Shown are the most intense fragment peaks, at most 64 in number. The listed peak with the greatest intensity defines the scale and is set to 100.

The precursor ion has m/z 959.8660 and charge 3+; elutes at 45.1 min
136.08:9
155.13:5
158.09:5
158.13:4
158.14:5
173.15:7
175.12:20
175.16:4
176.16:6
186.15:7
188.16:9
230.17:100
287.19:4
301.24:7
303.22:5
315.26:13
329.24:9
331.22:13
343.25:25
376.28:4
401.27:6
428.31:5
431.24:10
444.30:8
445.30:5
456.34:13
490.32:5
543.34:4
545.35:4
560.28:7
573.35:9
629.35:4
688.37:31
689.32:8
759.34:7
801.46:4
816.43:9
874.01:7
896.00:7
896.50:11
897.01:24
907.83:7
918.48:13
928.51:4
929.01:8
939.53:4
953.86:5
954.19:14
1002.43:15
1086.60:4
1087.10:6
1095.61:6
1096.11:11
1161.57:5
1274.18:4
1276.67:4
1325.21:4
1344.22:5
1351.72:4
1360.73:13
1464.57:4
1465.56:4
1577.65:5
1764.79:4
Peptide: (tmt)-TLEDQVSELK(tmt)TK(tmt)EEEQQR (highly likely) / (tmt)-TLEDQLSEVK(tmt)TK(tmt)EEEQQR (less likely)
Different peptides fit this precursor.
PTMs: a TMT 6/10/11-plex tag on the N-terminus, a TMT 6/10/11-plex tag on K10 and a TMT 6/10/11-plex tag on K12; Calculated mass: 2876.5700 Da; Mass error: +2.2 ppm; Backbone bonds with an ion: 11 of 17; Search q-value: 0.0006; Protein match: Myosin-1 (Myh1, Q5SX40); Organism: Mus musculus; Order not fixed by the main ion series: V6-E8, L9-K10, T11-E13
Annotated peaks, assuming the first: y1 at 175.12, y3 at 431.24, y4 at 560.28, y5 at 689.32, y8 at 1276.67, y10 2+ at 874.01, y14 2+ at 1095.61, y17 2+ at 1274.18, b1 at 331.22, b2 at 444.30, b3 at 573.35, b4 at 688.37, b5 at 816.43, b10 2+ at 801.46, y1-NH3 at 158.09, y14-NH3 2+ at 1087.10, a1 at 303.22, a3 at 545.35, precursor-H2O 3+ at 953.86, precursor-NH3 3+ at 954.19, intact tag at 230.17, y14 2+ 13C at 1096.11

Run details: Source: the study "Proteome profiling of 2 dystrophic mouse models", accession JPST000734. Source species: Mus musculus. Recorded for this sample: strain: C57BL/6 background; material: tibialis anterior muscle; health: mixed: healthy and Duchenne muscular dystrophy models; time: 16 weeks of age; multiplexed genotypes: wild type, mdx, mdx52 (3 mice each); fraction: IEF fraction 44. The proteins underwent trypsin digestion. Acquired on Q Exactive with HCD.